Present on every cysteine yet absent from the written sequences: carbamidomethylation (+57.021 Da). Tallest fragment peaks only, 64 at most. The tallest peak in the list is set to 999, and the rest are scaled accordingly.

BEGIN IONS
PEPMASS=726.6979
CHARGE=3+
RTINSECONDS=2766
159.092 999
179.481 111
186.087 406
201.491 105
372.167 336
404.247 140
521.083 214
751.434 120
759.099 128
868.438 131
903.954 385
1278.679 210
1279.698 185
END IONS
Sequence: ANWAGSGQQGAAAAWFSIKEK [very likely]
PTMs: none; Error: +3.0 ppm; Explained intensity: 79%; Bonds covered: 6 of 20; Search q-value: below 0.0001; From protein: Alanine--tRNA ligase (alaS, Q9A5C1); Protein positions: 431-451; Species: Caulobacter vibrioides; Precursor neutral mass: 2177.072 Da
Ion assignments:
imm(W)	159.092
b2	186.087
y18++	903.954
b3	372.167
y12	1278.679
y3	404.247
y17++	868.438
y6	751.434

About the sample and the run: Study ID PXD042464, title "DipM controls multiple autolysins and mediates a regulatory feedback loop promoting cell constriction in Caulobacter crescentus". Organism: Caulobacter vibrioides. Recorded for this sample: strain: NA1000 derivative; material: cells; extract: anti-FLAG co-immunoprecipitation after formaldehyde crosslinking. Protease: trypsin. How were the spectra acquired? On Q Exactive Plus, using HCD.